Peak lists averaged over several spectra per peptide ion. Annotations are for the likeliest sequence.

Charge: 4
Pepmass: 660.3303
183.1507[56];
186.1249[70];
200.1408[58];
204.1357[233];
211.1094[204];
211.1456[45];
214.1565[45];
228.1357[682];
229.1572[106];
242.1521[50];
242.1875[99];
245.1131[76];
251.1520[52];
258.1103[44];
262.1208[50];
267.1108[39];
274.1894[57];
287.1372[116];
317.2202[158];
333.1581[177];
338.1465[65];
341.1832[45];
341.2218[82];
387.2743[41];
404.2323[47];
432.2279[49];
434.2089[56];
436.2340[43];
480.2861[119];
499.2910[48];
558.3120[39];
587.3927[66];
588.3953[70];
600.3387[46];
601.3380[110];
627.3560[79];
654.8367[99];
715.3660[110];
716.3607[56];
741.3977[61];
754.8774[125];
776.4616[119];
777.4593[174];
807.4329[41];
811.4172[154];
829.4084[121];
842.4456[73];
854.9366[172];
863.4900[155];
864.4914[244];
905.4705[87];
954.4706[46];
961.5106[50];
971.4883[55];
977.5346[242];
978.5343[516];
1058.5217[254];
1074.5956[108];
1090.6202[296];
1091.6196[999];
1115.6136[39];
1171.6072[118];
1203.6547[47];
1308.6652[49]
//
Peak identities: y2-H2O 186.1249 | y2 204.1357 | b2 242.1875 | int. ADA 258.1103 | y3 317.2202 | int. AEH 338.1465 | y4 480.2861 | b5 499.2910 | b6 600.3387 | y5 627.3560 | y11++ 654.8367 | b7 715.3660 | b7 13C 716.3607 | y6 741.3977 | y13++ 754.8774 | y14++ 811.4172 | b8 829.4084 | y7 842.4456 | y15++ 854.9366 | y8-NH3 954.4706 | y8 971.4883 | y9 1058.5217 | y10 1171.6072 | y11 1308.6652
Best match: LKADATDNTSLAEHLSETNFYLGK
Conf.: near certain, 99%
Modified residues: none; Formula: C115H180N30O41; Calculated monoisotopic mass: 2637.2922 Da; Bonds covered: 18 of 23; Protein match: Lipoprotein NlpI (nlpI, P0AFB1); Location: 219-242; Order not fixed by the main ion series: L1-K2, A3-A5, A12-E13, G23-K24

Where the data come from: The biological source of the sample is Escherichia coli. Fragmentation by HCD.